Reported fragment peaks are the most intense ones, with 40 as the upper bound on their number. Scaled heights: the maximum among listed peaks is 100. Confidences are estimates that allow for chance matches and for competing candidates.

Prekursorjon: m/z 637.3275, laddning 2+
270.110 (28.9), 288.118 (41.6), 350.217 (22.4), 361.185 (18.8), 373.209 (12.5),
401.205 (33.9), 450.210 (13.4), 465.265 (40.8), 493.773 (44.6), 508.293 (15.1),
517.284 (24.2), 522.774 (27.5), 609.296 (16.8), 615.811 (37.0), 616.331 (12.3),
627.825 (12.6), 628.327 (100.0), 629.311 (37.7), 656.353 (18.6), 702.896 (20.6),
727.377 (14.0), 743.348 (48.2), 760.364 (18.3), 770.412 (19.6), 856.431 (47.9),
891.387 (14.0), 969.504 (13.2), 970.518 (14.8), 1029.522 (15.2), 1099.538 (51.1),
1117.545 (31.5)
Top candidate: ASELLGGERGER 0.99
Mods: none; Explained intensity: 60%; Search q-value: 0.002
Fragment matches: 270.110 -> b3-H2O, 288.118 -> b3, 361.185 -> y3, 373.209 -> a4, 401.205 -> b4, 493.773 -> y9^2, 517.284 -> y4, 628.327 -> b7, 629.311 -> y5-NH3, 743.348 -> y7-NH3, 760.364 -> y7, 856.431 -> y8-NH3, 969.504 -> y9-NH3, 1099.538 -> b11

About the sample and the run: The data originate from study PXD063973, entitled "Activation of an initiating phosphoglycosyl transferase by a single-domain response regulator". This sample is of Myxococcus xanthus DK 1622 origin. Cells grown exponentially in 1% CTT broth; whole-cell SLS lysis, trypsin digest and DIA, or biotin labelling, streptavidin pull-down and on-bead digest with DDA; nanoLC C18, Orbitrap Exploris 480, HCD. The protein sample was treated with trypsin for digestion. Instrument: Orbitrap Exploris 480, HCD.